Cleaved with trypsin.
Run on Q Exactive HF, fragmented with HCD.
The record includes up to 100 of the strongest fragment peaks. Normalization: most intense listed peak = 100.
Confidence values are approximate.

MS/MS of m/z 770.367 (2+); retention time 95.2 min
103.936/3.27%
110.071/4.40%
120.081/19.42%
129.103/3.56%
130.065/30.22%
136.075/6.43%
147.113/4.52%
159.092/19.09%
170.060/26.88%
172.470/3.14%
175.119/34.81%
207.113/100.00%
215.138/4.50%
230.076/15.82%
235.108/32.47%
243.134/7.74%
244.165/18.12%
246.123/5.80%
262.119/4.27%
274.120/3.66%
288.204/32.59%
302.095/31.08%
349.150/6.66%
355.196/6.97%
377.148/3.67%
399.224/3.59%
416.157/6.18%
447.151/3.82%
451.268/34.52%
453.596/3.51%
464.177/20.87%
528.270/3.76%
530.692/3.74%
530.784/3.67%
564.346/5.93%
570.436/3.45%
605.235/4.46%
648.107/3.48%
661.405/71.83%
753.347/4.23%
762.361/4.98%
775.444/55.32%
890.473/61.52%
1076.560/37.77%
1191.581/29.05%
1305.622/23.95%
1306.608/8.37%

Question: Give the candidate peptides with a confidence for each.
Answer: SFNDWDNPLYIR
Confidence: very high, 99%

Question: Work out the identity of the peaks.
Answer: 120.08: imm. F, 136.08: imm. Y, 159.09: imm. W, 175.12: y1, 207.11: a2, 230.08: ND internal, 235.11: b2, 262.12: FN internal, 288.20: y2, 349.15: b3, 377.15: FND internal, 416.16: NDW internal, 447.15: b4-NH3, 451.27: y3, 464.18: b4, 564.35: y4, 661.41: y5, 775.44: y6, 890.47: y7, 1076.56: y8, 1191.58: y9, 1305.62: y10